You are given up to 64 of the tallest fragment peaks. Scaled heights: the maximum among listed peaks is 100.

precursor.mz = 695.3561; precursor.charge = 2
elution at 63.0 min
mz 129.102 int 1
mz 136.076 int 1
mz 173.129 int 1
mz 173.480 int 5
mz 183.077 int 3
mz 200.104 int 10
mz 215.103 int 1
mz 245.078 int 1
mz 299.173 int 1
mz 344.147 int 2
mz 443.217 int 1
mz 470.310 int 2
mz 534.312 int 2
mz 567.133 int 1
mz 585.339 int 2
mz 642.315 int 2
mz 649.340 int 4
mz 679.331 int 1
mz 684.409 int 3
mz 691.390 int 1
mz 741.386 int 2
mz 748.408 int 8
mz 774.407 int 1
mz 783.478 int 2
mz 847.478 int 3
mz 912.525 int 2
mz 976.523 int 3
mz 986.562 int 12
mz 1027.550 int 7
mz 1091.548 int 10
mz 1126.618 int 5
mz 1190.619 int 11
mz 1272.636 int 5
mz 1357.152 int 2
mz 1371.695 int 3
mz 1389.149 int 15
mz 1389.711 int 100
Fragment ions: y4 = 534.312, y5 = 649.340, y6 = 748.408, y7 = 847.478, y8 = 976.523, y9 = 1091.548, y10 = 1190.619, b2 = 200.104, b3 = 299.173, b6 = 642.315, b7 = 741.386, b11 = 1272.636, y4-CH4SO = 470.310, y5-CH4SO = 585.339, y6-CH4SO = 684.409, y7-CH4SO = 783.478, y8-CH4SO = 912.525, y9-CH4SO = 1027.550, y10-CH4SO = 1126.618, b2-NH3 = 183.077, precursor = 1389.711, internal-VDE = 344.147, internal-VDEV = 443.217
Assignment: AQVDEVVDIM[Oxidation]RV [99%]
Chemical formula: C58H100N16O21S
Calculated mass: 1388.6970 Da
Share of listed intensity explained: 80%
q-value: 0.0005
Protein match: Vesicle-associated membrane protein 2 (VAMP2, P63027)
Residues: 37-48
Organism: Homo sapiens
Stretches of unproven order: A1-Q2, I9-R11

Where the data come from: The sample comes from Homo sapiens. Sample details: run type: fraction series; strain: SK-N-MC expressing HLA-A*02:01; material: cells; health: Ewing sarcoma; treatment: untreated; extract: HLA class I peptides (bb7.2 immunoprecipitation); fraction: 9. No digest: the peptides were measured without adding a protease. Source instrument: Orbitrap Fusion.